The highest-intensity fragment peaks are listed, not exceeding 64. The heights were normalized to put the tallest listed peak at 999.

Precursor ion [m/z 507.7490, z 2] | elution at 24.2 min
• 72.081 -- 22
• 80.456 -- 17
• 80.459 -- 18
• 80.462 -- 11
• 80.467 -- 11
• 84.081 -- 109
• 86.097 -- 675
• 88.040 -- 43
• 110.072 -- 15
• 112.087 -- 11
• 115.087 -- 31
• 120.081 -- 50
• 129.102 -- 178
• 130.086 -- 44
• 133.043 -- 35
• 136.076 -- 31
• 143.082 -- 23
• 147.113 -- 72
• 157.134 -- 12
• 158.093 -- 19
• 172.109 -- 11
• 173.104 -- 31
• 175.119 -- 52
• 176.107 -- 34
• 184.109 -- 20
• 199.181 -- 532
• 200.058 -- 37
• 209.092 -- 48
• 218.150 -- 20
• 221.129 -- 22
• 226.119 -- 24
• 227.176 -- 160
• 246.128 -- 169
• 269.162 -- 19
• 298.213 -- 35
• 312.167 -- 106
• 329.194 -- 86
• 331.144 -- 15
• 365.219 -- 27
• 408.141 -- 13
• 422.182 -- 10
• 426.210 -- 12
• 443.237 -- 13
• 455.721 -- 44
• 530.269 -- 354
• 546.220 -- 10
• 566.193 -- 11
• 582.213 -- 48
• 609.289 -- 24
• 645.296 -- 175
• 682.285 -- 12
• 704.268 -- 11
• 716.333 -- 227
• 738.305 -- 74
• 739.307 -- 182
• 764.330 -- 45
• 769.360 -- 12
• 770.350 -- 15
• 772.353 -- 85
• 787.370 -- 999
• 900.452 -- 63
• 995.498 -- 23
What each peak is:
147.113: y1 +K
218.150: y2 +A
365.219: y3 +F
609.289: y5 +ED
772.353: y6 +Y
900.452: y7 +K
129.102: y1-H2O
130.086: y1-NH3
226.119: b2-NH3
84.081: immonium K-NH3
88.040: immonium D
120.081: immonium F
136.076: immonium Y
What it could be:
#1 NKYEDFAK | 90%
Modifications: none | Chemical formula: C46H67N11O15 | Precursor mass error: +1.6 ppm | Matched intensity: 14% | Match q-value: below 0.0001 | Measured neutral mass: 1013.483 Da
Apparently also in the isolation window: LIAADSNPGR, 2+, precursor 507.27. Ions: y1 175.119, b2 227.176, b3 298.213, y3 329.194, y4 443.237, y5 530.269, y6 645.296, y7 716.333, y8 787.370

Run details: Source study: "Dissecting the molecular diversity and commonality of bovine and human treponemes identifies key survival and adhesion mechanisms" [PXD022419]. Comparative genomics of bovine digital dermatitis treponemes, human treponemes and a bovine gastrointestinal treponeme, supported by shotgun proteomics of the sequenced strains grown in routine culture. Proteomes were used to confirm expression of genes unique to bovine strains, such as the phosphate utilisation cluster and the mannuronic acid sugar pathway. Protease used: trypsin. Recorded on Q Exactive.